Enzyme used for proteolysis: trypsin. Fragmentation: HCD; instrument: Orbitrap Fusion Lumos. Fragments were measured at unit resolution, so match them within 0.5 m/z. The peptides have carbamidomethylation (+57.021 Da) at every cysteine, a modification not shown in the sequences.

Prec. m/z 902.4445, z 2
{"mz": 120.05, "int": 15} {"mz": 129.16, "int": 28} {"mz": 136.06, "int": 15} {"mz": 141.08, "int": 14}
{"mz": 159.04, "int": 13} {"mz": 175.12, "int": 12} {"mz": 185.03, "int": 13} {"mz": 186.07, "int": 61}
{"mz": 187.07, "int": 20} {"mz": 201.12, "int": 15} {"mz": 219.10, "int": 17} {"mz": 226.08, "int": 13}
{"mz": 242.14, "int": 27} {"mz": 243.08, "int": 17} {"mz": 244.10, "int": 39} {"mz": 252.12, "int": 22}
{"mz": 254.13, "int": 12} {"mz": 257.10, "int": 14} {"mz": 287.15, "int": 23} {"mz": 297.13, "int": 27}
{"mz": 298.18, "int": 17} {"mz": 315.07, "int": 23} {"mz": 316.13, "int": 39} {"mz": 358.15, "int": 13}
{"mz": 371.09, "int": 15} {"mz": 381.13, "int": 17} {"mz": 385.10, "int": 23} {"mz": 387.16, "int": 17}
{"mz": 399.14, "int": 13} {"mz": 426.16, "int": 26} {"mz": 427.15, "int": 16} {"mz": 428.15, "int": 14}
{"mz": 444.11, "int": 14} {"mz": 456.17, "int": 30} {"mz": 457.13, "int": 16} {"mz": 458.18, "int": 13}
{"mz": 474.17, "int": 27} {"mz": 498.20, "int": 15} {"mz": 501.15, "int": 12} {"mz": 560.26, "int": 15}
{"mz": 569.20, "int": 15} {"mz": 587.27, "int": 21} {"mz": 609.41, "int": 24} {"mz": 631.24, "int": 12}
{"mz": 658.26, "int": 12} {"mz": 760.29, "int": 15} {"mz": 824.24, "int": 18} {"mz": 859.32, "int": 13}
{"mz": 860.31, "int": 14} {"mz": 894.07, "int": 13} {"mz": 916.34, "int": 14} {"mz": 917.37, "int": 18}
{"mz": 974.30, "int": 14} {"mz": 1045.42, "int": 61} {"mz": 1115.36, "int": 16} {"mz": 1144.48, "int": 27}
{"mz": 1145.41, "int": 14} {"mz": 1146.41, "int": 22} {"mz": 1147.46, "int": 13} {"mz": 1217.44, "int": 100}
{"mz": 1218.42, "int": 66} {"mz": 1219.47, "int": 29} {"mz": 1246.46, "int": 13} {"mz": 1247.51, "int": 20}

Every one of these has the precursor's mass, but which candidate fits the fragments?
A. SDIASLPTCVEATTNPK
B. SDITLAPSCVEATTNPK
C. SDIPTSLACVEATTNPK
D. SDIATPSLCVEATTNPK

Selected: A, SDIASLPTCVEATTNPK.

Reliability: confident, 99%
Fragment annotation: y1-18 129.16 | a2 175.12 | b2-18 185.03 | y2-18 226.08 | y2 244.10 | b3 316.13 | y3 358.15 | b4 387.16 | b5-18 456.17 | b5 474.17 | y5 560.26 | b6-18 569.20 | b6 587.27 | y11^2 609.41 | y6 631.24 | y7 760.29 | y8 859.32 | a9 917.37 | y11 1217.44 | y11 13C 1218.42